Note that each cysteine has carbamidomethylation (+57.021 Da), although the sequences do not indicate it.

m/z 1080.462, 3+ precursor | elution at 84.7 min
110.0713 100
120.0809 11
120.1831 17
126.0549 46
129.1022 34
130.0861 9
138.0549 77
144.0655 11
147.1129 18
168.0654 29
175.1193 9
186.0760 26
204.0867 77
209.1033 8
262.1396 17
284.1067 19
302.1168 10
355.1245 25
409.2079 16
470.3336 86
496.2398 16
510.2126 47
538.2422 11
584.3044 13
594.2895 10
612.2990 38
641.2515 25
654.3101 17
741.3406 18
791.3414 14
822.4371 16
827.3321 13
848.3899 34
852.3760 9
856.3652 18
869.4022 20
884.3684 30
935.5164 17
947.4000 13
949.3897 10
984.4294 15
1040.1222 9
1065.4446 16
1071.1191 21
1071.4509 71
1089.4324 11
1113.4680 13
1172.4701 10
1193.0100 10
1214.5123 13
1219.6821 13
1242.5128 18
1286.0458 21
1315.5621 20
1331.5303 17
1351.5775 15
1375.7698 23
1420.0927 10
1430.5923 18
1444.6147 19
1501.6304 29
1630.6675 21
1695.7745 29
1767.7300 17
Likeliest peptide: M(ox)T(-h2o)VAHMWFDNQIHEADTTEDQSGTSFDK
Match confidence: 0.80
What each peak is: imm H = 110.0713, y1-H2O = 129.1022, y16++ = 884.3684, y14 = 1501.6304, y15 = 1630.6675, y22++ = 1286.0458, y12 = 1315.5621, y8 = 869.4022, y1 = 147.1129, y13 = 1430.5923, y7 = 741.3406, y16 = 1767.7300, y2 = 262.1396, y6 = 654.3101, y4 = 496.2398, y3 = 409.2079, y23++ = 1351.5775, y9 = 984.4294, y10 = 1113.4680, y11 = 1214.5123, b5 = 538.2422, imm F = 120.0809, y21++ = 1193.0100, y24++ = 1420.0927, y8-NH3 = 852.3760, y1-NH3 = 130.0861

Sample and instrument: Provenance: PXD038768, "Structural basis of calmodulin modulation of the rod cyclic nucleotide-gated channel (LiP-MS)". Biological source: Bos taurus. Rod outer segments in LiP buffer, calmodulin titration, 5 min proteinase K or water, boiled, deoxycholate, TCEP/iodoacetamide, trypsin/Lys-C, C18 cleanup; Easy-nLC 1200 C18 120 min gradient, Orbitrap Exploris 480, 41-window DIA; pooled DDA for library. Conditions of this sample: material: rod outer segment membranes. The protease here was trypsin. Acquired on Orbitrap Exploris 480 with HCD.